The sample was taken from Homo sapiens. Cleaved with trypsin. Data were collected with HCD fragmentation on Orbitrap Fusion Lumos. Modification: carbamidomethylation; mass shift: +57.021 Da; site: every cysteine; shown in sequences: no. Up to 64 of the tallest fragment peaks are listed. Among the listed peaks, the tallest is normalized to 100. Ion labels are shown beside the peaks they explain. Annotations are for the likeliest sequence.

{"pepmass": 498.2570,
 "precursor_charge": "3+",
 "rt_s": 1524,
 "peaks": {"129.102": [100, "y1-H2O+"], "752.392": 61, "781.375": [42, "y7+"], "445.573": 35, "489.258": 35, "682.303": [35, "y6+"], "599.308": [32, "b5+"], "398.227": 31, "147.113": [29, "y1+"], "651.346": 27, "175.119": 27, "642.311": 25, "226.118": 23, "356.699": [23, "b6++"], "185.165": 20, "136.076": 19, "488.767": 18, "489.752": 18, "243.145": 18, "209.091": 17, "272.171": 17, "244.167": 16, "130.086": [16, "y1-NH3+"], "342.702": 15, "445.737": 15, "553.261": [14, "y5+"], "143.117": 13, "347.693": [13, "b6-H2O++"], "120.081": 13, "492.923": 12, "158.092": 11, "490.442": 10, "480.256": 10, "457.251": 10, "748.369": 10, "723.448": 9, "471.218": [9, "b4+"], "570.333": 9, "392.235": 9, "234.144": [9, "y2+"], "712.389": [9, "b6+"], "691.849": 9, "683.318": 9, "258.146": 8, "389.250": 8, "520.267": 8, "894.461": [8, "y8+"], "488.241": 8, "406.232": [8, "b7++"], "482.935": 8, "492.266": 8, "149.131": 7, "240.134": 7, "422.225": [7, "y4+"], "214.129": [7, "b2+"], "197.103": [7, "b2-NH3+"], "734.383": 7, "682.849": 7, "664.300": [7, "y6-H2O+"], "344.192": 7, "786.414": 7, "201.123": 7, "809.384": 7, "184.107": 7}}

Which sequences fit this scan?
GRPCKIVEMSTSK (confident, 99%)